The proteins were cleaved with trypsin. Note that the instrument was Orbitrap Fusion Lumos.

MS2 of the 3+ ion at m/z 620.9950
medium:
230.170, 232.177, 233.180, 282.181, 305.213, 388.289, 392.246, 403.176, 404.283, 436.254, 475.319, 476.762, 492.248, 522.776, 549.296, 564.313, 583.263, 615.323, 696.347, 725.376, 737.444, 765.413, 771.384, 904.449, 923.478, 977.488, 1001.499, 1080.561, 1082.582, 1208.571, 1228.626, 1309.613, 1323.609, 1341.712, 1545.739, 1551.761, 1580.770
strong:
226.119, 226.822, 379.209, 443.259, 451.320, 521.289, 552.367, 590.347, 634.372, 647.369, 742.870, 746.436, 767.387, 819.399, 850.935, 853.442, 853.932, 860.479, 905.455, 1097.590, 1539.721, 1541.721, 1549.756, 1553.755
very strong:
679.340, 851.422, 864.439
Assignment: (+304.21)-VADGVNHPALFNM(+15.99)R
Match confidence: 0.50
Not ruled out: (+304.21)-VADGVNHPALYNMR (confidence 0.35)
Fragment annotation under the best match:
internal PAL 282.181
intact tag 305.213
b1 404.283
b2 475.319
y4 583.263
b3 590.347
prec-NH3+++ 615.323
b4 647.369
y5 696.347
b5 746.436
y6 767.387
b6 860.479
y7 864.439
y8 1001.499